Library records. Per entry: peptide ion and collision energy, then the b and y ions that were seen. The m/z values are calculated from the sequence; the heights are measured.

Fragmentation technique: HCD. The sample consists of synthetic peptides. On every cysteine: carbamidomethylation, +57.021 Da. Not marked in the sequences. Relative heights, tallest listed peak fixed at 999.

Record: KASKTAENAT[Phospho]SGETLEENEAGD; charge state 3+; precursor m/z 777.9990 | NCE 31
134.045|599 [y1]
191.066|999 [y2]
200.139|240 [b2]
262.103|440 [y3]
415.266|170 [b4]
541.748|90 [b10^2+]
585.264|80 [b11^2+]
678.296|290 [b13^2+]
728.819|529 [b14^2+]
785.361|320 [b15^2+]
849.883|539 [b16^2+]
914.404|400 [b17^2+]
971.425|410 [b18^2+]
1035.947|280 [b19^2+]
1082.488|120 [b10]

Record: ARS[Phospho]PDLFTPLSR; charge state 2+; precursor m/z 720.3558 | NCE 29
175.119|160 [y1]
228.146|160 [b2]
262.151|40 [y2]
395.144|669 [b3]
472.288|290 [y4]
573.336|170 [y5]
607.224|350 [b5]
684.837|40 [y11^2+]
833.488|519 [y7]
867.376|90 [b7]
968.424|40 [b8]
1045.568|999 [y9]
1178.561|50 [b10]
1212.566|70 [y10]

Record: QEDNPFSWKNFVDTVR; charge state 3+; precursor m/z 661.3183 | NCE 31
175.119|225 [y1]
258.108|100 [b2]
274.187|37 [y2]
375.235|350 [y3]
487.178|25 [b4]
489.772|275 [y8^2+]
490.262|887 [y4]
582.812|150 [y9^2+]
589.330|637 [y5]
626.328|425 [y10^2+]
699.862|200 [y11^2+]
736.399|437 [y6]
748.388|949 [y12^2+]
805.410|175 [y13^2+]
850.442|999 [y7]
862.923|350 [y14^2+]
927.444|150 [y15^2+]
978.537|237 [y8]
1164.616|87 [y9]
1251.648|112 [y10]

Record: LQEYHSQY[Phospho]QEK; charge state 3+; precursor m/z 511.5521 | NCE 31
147.113|270 [y1]
242.150|370 [b2]
276.155|160 [y2]
336.161|20 [b5^2+]
371.193|50 [b3]
388.155|20 [y5^2+]
404.214|60 [y3]
431.671|40 [y6^2+]
500.200|999 [y7^2+]
565.221|10 [b8^2+]
581.732|490 [y8^2+]
629.250|80 [b9^2+]
646.253|749 [y9^2+]
647.244|290 [y4]
693.772|90 [b10^2+]
710.282|260 [y10^2+]
775.302|130 [y5]
862.334|959 [y6]
999.393|220 [y7]
1129.435|30 [b8]
1162.456|90 [y8]

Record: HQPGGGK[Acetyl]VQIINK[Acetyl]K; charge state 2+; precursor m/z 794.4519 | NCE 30
147.113|30 [y1]
266.125|879 [b2]
317.218|90 [y2]
431.261|120 [y3]
544.345|80 [y4]
657.429|50 [y5]
661.893|140 [y12^2+]
704.347|30 [b7]
721.399|20 [b13^2+]
725.922|10 [y13^2+]
785.488|70 [y6]
803.416|30 [b8]
884.556|50 [y7]
931.474|40 [b9]
1044.558|60 [b10]
1111.683|10 [y9]
1157.643|60 [b11]
1168.705|30 [y10]
1225.726|40 [y11]
1271.686|30 [b12]
1322.779|999 [y12]

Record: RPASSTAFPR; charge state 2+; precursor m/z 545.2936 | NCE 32
175.119|300 [y1]
254.161|30 [b2]
272.172|150 [y2]
336.177|20 [b7^2+]
409.711|10 [b8^2+]
419.240|50 [y3]
458.238|50 [b9^2+]
467.243|230 [y9^2+]
490.277|90 [y4]
499.262|30 [b5]
591.325|50 [y5]
600.310|50 [b6]
671.347|300 [b7]
678.357|70 [y6]
765.389|120 [y7]
818.416|629 [b8]
836.426|140 [y8]
915.468|110 [b9]
933.479|999 [y9]

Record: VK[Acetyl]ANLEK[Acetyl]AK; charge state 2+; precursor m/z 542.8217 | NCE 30
147.113|30 [y1]
218.150|40 [y2]
270.181|370 [b2]
341.218|90 [b3]
388.255|70 [y3]
455.261|10 [b4]
493.287|270 [y8^2+]
517.298|80 [y4]
568.345|20 [b5]
630.382|70 [y5]
744.425|260 [y6]
815.462|999 [y7]
985.568|110 [y8]

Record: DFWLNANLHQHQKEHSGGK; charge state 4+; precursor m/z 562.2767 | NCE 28
147.113|20 [y1]
263.103|70 [b2]
348.188|10 [y4]
449.182|50 [b3]
485.247|10 [y5]
500.587|20 [y13^3+]
504.254|10 [y9^2+]
524.266|40 [y14^3+]
556.270|40 [b9^2+]
562.280|999 [y15^3+]
568.284|20 [y10^2+]
599.975|370 [y16^3+]
614.289|10 [y6]
636.813|50 [y11^2+]
662.001|340 [y17^3+]
693.355|30 [y12^2+]
742.384|20 [y7]
750.377|70 [y13^2+]
785.895|90 [y14^2+]
842.917|270 [y15^2+]
899.459|70 [y16^2+]

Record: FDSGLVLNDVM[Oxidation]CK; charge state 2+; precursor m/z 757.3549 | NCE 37
147.113|120 [y1]
263.103|809 [b2]
307.143|899 [y2]
350.135|180 [b3]
407.156|220 [b4]
454.179|999 [y3]
520.240|220 [b5]
553.247|509 [y4]
619.309|50 [b6]
668.274|300 [y5]
782.317|470 [y6]
895.401|649 [y7]
994.470|400 [y8]
1107.554|30 [y9]
1164.575|50 [y10]
1251.607|50 [y11]

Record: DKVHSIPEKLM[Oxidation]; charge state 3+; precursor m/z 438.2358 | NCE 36
166.053|160 [y1]
240.632|320 [b4^2+]
244.129|80 [b2]
279.137|190 [y2]
284.148|500 [b5^2+]
317.167|999 [y5^2+]
340.690|80 [b6^2+]
343.198|30 [b3]
407.232|260 [y3]
417.225|10 [y7^2+]
480.257|190 [b4]
485.755|20 [y8^2+]
536.275|140 [y4]
567.289|220 [b5]
633.328|649 [y5]
680.373|30 [b6]
746.412|20 [y6]
833.444|10 [y7]

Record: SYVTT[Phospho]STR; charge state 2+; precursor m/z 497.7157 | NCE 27
175.119|120 [y1]
251.103|989 [b2]
350.171|160 [b3]
372.668|50 [y6^2+]
451.219|60 [b4]
544.213|260 [y4]
645.260|999 [y5]
744.329|859 [y6]

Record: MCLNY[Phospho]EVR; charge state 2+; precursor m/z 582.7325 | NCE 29
175.119|110 [y1]
274.187|80 [y2]
292.078|410 [b2]
403.230|30 [y3]
405.162|40 [b3]
437.197|30 [y6^2+]
517.212|300 [y7^2+]
646.260|130 [y4]
760.303|549 [y5]
873.387|999 [y6]
1033.417|270 [y7]